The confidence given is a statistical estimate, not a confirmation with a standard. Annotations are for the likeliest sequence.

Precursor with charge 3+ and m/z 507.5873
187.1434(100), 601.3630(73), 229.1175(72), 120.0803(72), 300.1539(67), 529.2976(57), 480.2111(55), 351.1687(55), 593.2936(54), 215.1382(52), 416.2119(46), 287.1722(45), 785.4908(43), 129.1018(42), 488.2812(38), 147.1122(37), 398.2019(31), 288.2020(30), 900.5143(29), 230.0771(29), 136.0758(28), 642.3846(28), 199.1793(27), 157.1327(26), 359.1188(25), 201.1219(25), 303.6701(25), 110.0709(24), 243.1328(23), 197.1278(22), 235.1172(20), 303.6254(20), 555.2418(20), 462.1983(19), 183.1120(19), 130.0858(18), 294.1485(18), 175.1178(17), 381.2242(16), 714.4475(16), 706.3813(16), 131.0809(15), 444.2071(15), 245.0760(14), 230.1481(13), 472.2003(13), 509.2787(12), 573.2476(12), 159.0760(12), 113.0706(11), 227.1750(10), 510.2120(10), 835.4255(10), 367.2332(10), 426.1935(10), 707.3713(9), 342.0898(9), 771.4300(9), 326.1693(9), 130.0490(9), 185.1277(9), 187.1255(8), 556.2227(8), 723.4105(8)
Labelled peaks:
187.1434  a2
300.1539  IEG internal
529.2976  y5-CH4SO
480.2111  y4
351.1687  y3
593.2936  y5
215.1382  b2
416.2119  a4
287.1722  y3-CH4SO
129.1018  y1-H2O
147.1122  y1
642.3846  y6-CH4SO
359.1188  NDE internal
197.1278  b2-H2O
555.2418  b5-H2O
462.1983  y4-H2O
130.0858  y1-NH3
294.1485  y2
706.3813  y6
444.2071  b4
230.1481  y2-CH4SO
472.2003  LNDE internal
573.2476  b5
835.4255  y7
426.1935  b4-H2O
556.2227  b5-NH3
ID: TLNDELEIIEGM(ox)K
Confidence: probable, 85%
Not ruled out: TLNDELELIEGM(ox)K (unlikely, 15%)
Monoisotopic mass: 1519.7440 Da
Explained intensity: 50%
Backbone bonds with an ion: 10 of 12
Neutral mass: 1519.740 Da
Residues whose order the peaks leave open: T1-L2, N3-D4

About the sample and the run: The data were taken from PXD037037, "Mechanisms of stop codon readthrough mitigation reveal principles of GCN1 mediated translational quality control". Organisms in this study: Caenorhabditis elegans and Homo sapiens. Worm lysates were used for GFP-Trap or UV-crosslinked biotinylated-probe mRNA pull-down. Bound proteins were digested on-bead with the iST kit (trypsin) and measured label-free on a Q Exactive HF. Digested with trypsin. Spectra from Q Exactive HF, fragmentation method HCD.